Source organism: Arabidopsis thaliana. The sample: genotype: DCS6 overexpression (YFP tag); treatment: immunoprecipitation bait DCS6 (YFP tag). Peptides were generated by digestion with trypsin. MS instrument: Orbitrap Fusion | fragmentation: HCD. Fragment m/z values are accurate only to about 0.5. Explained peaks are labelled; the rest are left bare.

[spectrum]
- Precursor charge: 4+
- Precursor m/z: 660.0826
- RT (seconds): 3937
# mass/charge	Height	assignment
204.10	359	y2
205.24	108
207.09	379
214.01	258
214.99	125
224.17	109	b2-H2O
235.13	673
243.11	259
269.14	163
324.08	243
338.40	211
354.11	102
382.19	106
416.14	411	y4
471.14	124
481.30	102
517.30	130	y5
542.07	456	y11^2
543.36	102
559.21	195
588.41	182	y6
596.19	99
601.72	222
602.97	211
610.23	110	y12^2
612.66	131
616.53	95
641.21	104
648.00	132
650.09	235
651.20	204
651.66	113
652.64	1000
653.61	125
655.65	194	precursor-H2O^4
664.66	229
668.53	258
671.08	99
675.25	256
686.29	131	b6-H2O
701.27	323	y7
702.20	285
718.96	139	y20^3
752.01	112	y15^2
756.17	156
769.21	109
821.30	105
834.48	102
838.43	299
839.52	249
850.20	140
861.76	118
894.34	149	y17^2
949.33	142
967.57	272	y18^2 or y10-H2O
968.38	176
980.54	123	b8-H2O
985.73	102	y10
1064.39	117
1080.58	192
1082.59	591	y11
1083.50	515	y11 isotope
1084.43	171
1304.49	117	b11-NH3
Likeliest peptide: QLLEYGFFHADPHPGNLLATPDGK
Match probability: 99%
Mods: none | Elemental formula: C122H177N31O35 | Calculated monoisotopic mass: 2636.3023 Da | Mass error: -0.4 ppm | Explained intensity: 33% | Bonds covered: 11 of 23 | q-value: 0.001 | Precursor neutral mass: 2636.301 Da